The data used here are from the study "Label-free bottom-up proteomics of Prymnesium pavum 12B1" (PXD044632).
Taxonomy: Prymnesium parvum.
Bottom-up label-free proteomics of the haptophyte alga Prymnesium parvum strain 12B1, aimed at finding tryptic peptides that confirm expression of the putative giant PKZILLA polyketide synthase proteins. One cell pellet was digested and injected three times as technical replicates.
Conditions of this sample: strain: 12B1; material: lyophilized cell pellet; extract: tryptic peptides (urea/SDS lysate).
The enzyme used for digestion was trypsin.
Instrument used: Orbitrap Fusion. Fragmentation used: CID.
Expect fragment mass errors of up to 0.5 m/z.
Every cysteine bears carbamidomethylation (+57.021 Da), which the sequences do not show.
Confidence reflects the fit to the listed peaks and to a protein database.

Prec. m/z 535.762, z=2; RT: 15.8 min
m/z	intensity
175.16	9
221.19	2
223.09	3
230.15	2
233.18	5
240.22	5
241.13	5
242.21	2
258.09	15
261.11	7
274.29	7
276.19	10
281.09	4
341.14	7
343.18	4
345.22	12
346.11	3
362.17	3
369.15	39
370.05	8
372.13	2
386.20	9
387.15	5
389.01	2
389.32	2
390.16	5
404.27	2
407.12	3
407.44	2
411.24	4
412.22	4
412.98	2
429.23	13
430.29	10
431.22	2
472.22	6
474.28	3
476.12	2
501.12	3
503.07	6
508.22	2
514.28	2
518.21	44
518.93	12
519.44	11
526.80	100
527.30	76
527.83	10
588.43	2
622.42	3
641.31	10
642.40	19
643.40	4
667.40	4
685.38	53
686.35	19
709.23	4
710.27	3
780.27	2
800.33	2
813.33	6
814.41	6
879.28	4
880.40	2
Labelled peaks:
y1+	175.16
y2+	274.29
y3+	345.22
y4+	474.28
y6+	685.38
y6++	343.18
b2+	258.09
b3+	386.20
y6-H2O+	667.40
b2-H2O+	240.22
b3-NH3+	369.15
b6-NH3+	709.23
b7-NH3+	780.27
a2+	230.15
precursor-H2O++	526.80
b3-NH3+ isotope	370.05
y6+ isotope	686.35
Possible sequences:
* QEQPNEAVR | 99%
Modifications: none | Backbone bonds with an ion: 6 of 8 | Organism: Prymnesium parvum | Neutral mass: 1069.509 Da